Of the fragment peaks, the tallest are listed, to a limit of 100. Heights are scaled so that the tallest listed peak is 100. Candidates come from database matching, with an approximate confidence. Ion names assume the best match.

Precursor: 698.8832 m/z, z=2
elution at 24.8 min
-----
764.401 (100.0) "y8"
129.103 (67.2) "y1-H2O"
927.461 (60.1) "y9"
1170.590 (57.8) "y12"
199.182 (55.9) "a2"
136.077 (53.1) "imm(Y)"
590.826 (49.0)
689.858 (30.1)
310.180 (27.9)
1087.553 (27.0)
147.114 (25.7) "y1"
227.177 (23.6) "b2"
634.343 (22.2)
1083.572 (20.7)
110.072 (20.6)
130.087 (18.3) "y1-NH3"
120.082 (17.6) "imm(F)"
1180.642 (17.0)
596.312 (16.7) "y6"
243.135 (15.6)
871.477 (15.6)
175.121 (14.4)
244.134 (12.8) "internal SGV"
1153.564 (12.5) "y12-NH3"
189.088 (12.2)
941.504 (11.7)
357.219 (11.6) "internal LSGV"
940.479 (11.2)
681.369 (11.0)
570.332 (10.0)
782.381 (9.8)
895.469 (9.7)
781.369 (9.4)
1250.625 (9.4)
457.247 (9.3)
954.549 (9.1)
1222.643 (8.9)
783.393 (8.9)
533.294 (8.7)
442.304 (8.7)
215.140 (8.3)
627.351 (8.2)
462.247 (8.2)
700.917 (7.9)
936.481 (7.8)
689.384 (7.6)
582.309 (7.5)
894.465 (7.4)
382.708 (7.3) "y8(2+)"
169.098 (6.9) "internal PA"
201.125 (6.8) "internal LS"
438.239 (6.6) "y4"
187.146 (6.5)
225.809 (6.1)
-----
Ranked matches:
- ILSGVYPAGTFSGK - 90%
Mods: none
Chemical formula: C65H101N15O19
Share of listed intensity explained: 54%
Protein: ABC transporter (DEACI_0418, A0A8S0WED2)
Residues: 52-65
Apparently also in the isolation window: ESPEIRDIFYK, 2+, precursor 698.86. Ions: y2 310.18, y3 457.25, y4 570.33, b8 940.48, y7 954.55, b9 1087.55, y9 1180.64, b10 1250.63

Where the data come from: The sample was obtained from Acididesulfobacillus acetoxydans. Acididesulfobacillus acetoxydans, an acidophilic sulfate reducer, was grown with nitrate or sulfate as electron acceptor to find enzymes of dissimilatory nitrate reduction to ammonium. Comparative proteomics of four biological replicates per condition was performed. Experimental condition: strain: DSM 29876; material: cells; medium: anoxic basal medium with glycerol and yeast extract; time: mid-exponential phase; treatment: nitrate as electron acceptor (20 mM nitrate). Enzymatic digestion was performed using trypsin. Which instrument and fragmentation? Orbitrap Exploris 480 and HCD.